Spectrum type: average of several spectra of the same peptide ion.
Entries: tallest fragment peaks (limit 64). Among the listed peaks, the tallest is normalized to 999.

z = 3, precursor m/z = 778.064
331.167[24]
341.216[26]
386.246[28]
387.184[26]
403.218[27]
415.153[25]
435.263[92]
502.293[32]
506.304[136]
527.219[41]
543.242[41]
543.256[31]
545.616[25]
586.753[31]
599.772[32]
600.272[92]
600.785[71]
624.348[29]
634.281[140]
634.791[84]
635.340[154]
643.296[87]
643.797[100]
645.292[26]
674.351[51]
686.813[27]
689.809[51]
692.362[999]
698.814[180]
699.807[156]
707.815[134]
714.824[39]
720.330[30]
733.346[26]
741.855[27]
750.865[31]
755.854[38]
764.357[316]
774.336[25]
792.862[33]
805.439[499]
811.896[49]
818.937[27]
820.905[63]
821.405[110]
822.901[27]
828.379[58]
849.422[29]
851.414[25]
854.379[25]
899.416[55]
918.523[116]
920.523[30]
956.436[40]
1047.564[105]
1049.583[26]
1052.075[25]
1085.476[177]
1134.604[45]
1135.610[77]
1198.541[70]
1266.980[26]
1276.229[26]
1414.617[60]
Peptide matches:
#1 GAVVDRDDAGELSELLGEAFLR	very strong
Mods: none
Matched intensity: 77%
Bond coverage: 12 of 21
Residues whose order the peaks leave open: G1-D8, F20-R22
Ion assignments: 387.184 int GELS, 403.218 y7(2+), 435.263 y3, 506.304 y4, 543.242 b11(2+), 599.772 b12(2+), 624.348 y11(2+), 634.281 b13-18(2+), 634.791 b13-17(2+), 635.340 y5, 643.296 b13(2+), 643.797 b13(2+) iso1, 674.351 y6-18, 692.362 y6, 698.814 b14-18(2+), 707.815 b14(2+), 755.854 b15-17(2+), 764.357 b15(2+), 805.439 y7, 811.896 b16-18(2+), 820.905 b16(2+), 821.405 b16(2+) iso1, 828.379 b8, 849.422 b17(2+), 899.416 b9, 918.523 y8, 956.436 b10, 1047.564 y9, 1085.476 b11, 1134.604 y10, 1198.541 b12, 1414.617 b14

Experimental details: Taxon: Zea mays. Fragmentation by CID.